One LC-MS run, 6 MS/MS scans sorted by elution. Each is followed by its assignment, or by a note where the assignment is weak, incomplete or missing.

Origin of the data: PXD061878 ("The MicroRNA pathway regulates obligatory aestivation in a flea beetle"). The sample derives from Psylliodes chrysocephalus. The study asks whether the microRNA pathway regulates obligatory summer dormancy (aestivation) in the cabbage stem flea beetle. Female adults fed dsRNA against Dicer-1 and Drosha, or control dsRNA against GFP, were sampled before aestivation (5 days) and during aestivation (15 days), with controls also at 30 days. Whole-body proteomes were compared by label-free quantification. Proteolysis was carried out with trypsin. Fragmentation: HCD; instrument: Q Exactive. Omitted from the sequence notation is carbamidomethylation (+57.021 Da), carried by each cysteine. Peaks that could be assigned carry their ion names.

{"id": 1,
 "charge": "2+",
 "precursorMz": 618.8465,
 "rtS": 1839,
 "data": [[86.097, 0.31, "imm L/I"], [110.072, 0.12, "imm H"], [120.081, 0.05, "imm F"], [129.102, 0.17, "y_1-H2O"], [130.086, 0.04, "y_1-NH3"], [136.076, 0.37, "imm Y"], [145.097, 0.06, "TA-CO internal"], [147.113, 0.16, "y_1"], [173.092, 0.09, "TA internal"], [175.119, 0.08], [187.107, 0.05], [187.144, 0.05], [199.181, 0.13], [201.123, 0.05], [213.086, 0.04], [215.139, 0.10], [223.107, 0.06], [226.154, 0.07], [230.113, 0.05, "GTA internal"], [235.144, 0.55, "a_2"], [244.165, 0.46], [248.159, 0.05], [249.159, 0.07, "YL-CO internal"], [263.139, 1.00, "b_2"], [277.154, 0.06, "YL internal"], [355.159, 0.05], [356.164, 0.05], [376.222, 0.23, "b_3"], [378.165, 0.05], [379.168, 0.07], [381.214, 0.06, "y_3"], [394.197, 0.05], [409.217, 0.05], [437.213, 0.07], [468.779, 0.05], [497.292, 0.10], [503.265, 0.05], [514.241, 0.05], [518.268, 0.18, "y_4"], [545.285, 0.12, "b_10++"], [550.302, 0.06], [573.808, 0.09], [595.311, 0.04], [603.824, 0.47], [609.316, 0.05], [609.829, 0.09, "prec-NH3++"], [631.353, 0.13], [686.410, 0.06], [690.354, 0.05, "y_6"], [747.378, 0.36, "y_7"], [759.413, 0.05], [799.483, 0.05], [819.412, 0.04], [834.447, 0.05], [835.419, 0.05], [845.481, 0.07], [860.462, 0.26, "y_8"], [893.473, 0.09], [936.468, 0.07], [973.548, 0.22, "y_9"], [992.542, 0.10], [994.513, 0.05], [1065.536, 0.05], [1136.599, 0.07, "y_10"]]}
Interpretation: VYLIGTAHFSK with an M+1 precursor
Est. probability: 99%
Modifications: none | Share of listed intensity explained: 59% | Cleavages seen: 8 of 10 | Protein: TraB domain-containing protein (PSYICH_LOCUS5698, A0A9P0CMU8) | Residues: 75-85

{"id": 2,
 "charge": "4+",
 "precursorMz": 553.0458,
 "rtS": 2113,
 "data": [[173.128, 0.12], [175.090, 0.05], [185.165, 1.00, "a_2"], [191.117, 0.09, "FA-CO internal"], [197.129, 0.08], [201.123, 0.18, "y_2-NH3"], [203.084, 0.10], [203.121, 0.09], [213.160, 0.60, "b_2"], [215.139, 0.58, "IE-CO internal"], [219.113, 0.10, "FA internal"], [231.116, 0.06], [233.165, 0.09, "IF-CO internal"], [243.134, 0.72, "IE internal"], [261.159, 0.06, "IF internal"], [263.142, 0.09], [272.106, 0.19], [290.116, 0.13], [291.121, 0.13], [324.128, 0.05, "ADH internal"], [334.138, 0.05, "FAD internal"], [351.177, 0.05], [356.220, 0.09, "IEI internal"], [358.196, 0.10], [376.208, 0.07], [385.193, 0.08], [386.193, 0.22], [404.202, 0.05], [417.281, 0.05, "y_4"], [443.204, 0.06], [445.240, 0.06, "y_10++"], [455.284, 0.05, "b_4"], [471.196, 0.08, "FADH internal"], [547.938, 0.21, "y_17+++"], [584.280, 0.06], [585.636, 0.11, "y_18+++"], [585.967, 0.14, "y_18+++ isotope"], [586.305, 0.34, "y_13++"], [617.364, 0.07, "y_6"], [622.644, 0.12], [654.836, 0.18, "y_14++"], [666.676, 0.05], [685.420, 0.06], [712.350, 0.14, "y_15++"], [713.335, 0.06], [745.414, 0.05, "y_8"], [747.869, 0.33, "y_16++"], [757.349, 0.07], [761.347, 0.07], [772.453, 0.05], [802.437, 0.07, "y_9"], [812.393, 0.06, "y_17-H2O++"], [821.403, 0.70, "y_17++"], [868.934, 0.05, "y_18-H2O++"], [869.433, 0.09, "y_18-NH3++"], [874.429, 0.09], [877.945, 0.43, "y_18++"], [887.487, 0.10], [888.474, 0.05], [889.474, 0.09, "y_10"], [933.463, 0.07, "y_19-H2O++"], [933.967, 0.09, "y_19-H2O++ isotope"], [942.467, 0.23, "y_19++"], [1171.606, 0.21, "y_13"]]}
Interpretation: LVIEIFADHPGQSGGAAEK(+14.02)GAK
Est. probability: 70%
Lower-ranked matches: LVIEIFADHPGQSGGAAE(+14.02)KGAK (10%); another sequence or form (20%)

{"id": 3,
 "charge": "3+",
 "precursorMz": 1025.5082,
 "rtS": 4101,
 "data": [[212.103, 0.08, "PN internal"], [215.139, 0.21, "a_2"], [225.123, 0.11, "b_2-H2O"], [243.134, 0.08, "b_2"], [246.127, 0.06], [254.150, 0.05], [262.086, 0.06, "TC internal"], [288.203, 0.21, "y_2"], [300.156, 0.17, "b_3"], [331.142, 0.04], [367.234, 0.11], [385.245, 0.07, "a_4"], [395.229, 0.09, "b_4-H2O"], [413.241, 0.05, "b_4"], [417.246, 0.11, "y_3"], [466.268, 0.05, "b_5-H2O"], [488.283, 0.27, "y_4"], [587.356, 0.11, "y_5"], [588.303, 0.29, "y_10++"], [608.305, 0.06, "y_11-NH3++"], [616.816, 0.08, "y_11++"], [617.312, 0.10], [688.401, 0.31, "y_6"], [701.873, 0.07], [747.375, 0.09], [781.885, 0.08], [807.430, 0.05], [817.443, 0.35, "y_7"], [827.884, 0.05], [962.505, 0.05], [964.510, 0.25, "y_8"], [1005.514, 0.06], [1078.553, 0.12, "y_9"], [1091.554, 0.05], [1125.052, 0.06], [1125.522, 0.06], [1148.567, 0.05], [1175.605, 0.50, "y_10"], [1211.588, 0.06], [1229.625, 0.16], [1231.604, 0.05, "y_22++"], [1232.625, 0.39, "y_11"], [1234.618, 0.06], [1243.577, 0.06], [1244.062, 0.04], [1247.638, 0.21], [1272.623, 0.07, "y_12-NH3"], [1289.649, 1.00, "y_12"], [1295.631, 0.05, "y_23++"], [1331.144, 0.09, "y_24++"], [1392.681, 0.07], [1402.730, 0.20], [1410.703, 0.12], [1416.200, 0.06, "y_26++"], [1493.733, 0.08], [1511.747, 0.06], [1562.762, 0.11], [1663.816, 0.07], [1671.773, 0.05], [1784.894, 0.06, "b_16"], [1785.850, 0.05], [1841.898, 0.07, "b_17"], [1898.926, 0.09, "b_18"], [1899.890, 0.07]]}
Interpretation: ELGLAKNIHEGVYTCVGGPNFETVAELR with an M+1 precursor
Est. probability: 90%
Modifications: only the fixed ones | Share of listed intensity explained: 69% | Cleavages seen: 16 of 27 | Protein: Purine nucleoside phosphorylase (PSYICH_LOCUS1553, A0A9P0CF55) | Residues: 214-241

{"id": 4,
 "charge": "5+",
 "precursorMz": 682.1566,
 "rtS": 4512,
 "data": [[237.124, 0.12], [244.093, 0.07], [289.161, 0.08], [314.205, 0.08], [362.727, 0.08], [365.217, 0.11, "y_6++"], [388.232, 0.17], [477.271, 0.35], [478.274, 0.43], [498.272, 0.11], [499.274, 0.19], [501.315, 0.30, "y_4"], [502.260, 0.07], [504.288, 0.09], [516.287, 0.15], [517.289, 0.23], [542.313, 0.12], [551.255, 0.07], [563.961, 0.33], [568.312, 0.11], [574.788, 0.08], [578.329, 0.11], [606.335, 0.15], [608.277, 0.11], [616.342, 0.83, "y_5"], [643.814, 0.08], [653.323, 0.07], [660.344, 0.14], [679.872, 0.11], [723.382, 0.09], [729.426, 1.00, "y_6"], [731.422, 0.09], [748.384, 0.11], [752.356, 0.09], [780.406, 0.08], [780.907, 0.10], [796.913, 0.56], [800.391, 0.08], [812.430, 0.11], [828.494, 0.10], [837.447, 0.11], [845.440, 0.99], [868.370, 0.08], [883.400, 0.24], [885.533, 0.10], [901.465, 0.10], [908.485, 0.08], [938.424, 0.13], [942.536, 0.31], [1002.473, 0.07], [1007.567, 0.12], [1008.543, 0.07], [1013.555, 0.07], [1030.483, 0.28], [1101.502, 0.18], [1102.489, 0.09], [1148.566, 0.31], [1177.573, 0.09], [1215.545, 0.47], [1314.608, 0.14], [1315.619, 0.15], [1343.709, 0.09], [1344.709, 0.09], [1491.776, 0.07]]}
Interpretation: QNVVDTEWELEEFVAKSLSKINDIDNVIR with an M+3 precursor
Est. probability: 50%
Lower-ranked matches: QN(+0.98)VVDTEWELEEFVAKSLSKINDIDNVIR with an M+2 precursor (5%); another sequence or form (45%)

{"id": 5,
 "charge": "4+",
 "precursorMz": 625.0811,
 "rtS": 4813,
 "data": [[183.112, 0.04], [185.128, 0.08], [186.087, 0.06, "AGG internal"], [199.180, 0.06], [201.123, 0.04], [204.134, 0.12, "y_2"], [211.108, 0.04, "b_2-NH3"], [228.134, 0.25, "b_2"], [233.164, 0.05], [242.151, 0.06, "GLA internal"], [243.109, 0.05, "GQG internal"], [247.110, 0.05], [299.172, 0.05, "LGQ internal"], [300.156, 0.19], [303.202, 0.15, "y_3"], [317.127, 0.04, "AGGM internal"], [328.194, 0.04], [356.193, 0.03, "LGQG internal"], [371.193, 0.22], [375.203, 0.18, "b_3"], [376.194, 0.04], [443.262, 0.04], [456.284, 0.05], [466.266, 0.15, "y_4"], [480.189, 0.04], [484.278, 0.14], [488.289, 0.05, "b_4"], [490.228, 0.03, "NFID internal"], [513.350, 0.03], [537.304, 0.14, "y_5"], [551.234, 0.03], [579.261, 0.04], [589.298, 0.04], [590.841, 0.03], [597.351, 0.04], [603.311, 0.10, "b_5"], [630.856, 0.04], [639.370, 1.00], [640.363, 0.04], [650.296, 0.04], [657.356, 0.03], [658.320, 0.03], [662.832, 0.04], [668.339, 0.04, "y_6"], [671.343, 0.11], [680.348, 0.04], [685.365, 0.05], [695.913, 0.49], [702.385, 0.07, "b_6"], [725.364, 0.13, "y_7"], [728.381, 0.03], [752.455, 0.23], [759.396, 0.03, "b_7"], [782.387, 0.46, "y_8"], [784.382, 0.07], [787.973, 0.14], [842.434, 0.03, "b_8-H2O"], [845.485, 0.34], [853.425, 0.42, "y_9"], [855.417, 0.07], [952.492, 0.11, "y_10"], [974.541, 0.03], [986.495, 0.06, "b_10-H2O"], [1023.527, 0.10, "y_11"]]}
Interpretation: LNFIDVGTGSLGQGLAVAGGMAYVGK with an M+2 precursor
Est. probability: 99%
Modifications: none | Share of listed intensity explained: 42% | Cleavages seen: 16 of 25 | Protein: transketolase (PSYICH_LOCUS4261, A0A9P0CRY4) | Residues: 115-140

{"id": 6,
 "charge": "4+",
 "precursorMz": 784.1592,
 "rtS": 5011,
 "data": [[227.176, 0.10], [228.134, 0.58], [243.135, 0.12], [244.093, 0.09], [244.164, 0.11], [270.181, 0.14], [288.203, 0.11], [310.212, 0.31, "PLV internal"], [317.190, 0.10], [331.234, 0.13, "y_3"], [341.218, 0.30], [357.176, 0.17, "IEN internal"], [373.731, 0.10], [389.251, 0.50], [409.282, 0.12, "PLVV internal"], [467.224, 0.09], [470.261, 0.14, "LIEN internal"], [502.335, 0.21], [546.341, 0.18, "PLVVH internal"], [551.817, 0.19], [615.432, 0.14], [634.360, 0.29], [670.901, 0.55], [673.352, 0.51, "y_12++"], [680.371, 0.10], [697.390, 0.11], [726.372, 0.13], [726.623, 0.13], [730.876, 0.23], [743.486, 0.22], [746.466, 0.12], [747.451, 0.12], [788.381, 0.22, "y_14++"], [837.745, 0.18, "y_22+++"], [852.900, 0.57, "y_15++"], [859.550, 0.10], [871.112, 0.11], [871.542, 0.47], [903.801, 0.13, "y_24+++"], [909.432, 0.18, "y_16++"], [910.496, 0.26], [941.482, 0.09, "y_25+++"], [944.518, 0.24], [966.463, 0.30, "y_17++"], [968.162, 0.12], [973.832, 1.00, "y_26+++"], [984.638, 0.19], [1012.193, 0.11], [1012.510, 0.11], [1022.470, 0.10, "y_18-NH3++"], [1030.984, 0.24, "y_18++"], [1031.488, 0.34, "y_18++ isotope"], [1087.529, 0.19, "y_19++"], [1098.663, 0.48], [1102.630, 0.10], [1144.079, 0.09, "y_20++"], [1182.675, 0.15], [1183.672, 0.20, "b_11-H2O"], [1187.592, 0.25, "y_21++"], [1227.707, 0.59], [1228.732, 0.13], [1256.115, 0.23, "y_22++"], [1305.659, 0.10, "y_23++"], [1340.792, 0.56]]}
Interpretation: VNPLVVHSLIENIEDDIRDVASEEDAIK with an M+1 precursor
Est. probability: 98%
Modifications: none | Share of listed intensity explained: 41% | Cleavages seen: 15 of 27 | Protein: Uncharacterized protein (PSYICH_LOCUS10991, A0A9P0D336) | Residues: 736-763